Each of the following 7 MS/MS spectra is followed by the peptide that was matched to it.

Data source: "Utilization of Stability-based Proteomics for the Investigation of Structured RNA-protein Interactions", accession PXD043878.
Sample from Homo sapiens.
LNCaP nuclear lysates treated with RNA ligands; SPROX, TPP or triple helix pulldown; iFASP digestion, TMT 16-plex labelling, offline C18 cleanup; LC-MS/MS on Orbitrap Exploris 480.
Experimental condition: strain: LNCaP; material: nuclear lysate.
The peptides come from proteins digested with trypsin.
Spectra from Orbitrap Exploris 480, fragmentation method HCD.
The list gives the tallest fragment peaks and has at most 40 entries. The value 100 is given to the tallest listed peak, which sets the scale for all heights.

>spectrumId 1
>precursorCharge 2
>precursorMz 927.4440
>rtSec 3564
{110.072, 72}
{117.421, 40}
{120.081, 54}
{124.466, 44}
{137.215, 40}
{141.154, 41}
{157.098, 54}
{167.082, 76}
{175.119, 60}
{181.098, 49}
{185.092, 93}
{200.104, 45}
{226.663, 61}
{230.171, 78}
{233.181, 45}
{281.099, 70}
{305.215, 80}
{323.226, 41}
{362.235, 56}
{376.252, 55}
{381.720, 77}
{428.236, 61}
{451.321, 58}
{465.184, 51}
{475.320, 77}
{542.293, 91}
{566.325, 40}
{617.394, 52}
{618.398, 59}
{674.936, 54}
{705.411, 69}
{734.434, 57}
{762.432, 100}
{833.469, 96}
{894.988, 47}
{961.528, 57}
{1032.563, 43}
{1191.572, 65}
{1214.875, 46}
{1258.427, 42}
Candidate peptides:
#1 (+304.21)-AVTEGAQAVEEPSIC(+45.99) - 99%
Peaks accounted for: 762.432 [b5], 833.469 [b6], 305.215 [cleaved tag], 475.320 [b2], 281.099 [y2], 705.411 [b4], 961.528 [b7], 734.434 [a5], 376.252 [b1], 465.184 [y4], 1032.563 [b8]

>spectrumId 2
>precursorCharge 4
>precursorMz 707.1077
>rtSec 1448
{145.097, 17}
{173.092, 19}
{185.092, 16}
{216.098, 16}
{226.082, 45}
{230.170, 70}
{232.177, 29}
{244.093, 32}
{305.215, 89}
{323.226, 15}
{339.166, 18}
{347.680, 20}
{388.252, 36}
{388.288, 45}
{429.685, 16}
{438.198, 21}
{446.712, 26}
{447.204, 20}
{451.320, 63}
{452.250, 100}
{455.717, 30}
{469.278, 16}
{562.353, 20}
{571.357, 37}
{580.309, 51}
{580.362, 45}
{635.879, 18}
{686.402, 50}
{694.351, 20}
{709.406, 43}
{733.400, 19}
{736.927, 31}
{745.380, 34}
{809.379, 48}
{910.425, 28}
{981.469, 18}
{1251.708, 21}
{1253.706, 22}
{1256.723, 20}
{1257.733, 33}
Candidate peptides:
#1 (+304.21)-M(+15.99)QNDTAENETTEK(+304.21)EEK(+304.21) - 99%
Peaks accounted for: 452.250 [b1], 305.215 [cleaved tag], 451.320 [y1], 580.309 [b2], 686.402 [y6 2+], 809.379 [b4], 226.082 [EN-H2O internal], 580.362 [y2], 709.406 [y3], 571.357 [y4 2+], 745.380 [b4-CH4SO], 244.093 [EN internal], 736.927 [y7 2+], 910.425 [b5], 562.353 [y2-H2O], 694.351 [b3], 173.092 [TA internal], 981.469 [b6], 635.879 [y5 2+], 145.097 [TA-CO internal], 216.098 [EN-CO internal]

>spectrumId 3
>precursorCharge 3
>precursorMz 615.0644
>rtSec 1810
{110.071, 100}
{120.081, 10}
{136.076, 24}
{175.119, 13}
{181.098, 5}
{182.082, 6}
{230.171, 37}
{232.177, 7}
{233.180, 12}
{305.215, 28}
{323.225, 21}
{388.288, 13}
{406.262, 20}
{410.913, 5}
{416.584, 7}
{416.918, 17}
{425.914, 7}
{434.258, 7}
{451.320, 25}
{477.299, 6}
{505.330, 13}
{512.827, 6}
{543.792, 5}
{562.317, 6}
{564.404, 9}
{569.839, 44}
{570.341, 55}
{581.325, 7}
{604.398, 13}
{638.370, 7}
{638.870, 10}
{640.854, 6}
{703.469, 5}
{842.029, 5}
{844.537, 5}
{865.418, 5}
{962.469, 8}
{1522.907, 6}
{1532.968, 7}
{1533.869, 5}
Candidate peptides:
#1 (+304.21)-TVVVEAGK(+304.21)K(+304.21) - 90%
Peaks accounted for: 305.215 [cleaved tag], 451.320 [y1], 406.262 [b1], 505.330 [b2], 604.398 [b3], 703.469 [b4]

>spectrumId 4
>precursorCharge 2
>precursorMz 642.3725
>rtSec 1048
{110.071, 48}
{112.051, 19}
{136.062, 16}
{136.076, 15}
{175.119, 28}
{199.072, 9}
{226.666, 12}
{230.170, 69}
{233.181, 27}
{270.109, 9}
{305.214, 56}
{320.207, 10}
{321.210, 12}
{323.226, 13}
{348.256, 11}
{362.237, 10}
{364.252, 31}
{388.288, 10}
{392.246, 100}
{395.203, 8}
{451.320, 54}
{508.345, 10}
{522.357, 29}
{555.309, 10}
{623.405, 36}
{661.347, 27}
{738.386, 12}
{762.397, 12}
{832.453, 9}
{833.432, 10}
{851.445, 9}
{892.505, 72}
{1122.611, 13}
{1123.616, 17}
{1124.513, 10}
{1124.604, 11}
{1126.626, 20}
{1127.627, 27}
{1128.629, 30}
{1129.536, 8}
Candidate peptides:
#1 (+304.21)-SPGDTAK(+304.21) - 90%
Peaks accounted for: 392.246 [b1], 892.505 [y6], 305.214 [cleaved tag], 451.320 [y1], 623.405 [y3], 364.252 [a1], 522.357 [y2], 661.347 [b4], 762.397 [b5], 833.432 [b6], 270.109 [PGD internal]

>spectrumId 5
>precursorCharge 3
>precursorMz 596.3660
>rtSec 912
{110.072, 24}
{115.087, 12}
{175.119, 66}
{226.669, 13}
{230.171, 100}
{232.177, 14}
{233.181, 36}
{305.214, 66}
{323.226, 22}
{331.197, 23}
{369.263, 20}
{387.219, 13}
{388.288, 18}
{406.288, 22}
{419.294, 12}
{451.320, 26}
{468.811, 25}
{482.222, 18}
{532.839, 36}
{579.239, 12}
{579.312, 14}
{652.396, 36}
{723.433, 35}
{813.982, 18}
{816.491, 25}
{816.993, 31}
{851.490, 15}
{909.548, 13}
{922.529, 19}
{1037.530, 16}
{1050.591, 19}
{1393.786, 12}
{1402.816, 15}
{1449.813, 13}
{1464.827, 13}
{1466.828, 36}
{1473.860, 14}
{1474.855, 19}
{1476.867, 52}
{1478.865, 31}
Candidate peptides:
#1 (+304.21)-K(+304.21)QAQAGGSK(+304.21) - 99%
Peaks accounted for: 305.214 [cleaved tag], 532.839 [b4 2+], 652.396 [y4], 723.433 [y5], 451.320 [y1], 468.811 [b3 2+], 369.263 [b1 2+], 1050.591 [y8], 922.529 [y7], 851.490 [y6]

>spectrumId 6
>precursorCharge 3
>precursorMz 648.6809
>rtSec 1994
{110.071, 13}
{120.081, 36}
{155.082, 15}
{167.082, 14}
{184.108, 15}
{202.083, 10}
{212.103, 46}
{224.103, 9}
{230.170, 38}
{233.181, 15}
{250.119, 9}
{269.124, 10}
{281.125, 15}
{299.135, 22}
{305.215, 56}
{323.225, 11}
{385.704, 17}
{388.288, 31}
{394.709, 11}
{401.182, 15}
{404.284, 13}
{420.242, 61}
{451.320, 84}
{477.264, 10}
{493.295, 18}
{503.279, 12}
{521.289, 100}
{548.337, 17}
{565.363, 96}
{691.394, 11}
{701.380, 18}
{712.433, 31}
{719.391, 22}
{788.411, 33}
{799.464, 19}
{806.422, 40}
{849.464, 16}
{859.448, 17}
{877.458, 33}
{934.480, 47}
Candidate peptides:
#1 (+304.21)-DTPTSAGPNSFNK(+304.21) - 99%
Peaks accounted for: 521.289 [b2], 565.363 [y2], 451.320 [y1], 420.242 [b1], 305.215 [cleaved tag], 934.480 [b7], 212.103 [PN internal], 806.422 [b5], 120.081 [imm(F)], 788.411 [b5-H2O], 877.458 [b6], 712.433 [y3], 299.135 [PNS internal], 719.391 [b4], 799.464 [y4], 701.380 [b4-H2O], 493.295 [a2], 859.448 [b6-H2O], 548.337 [y2-NH3], 849.464 [a6], 155.082 [GP internal], 281.125 [PNS-H2O internal], 184.108 [PN-CO internal], 503.279 [b2-H2O], 691.394 [a4], 269.124 [GPN internal], 202.083 [NS internal]

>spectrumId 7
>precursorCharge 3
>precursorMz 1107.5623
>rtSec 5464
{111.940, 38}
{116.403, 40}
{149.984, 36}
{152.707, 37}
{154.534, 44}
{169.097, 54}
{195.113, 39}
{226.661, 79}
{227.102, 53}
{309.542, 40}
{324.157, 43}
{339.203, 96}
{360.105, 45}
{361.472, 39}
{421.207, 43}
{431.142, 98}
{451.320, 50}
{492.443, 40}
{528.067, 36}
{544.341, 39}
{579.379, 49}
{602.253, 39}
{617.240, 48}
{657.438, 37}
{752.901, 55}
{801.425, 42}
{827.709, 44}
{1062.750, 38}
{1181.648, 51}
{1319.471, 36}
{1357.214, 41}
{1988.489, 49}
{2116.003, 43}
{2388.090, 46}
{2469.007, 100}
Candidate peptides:
#1 (+42.01)-AC(+45.99)PALGLEALQPLQPEPPPEPAFSEAQK(+304.21) - 90%
Peaks accounted for: 431.142 [b4], 339.203 [LQP internal], 752.901 [y11 2+], 1181.648 [y8], 451.320 [y1], 579.379 [y2], 360.105 [b3], 324.157 [PEP internal], 421.207 [PEPP internal], 801.425 [y12 2+]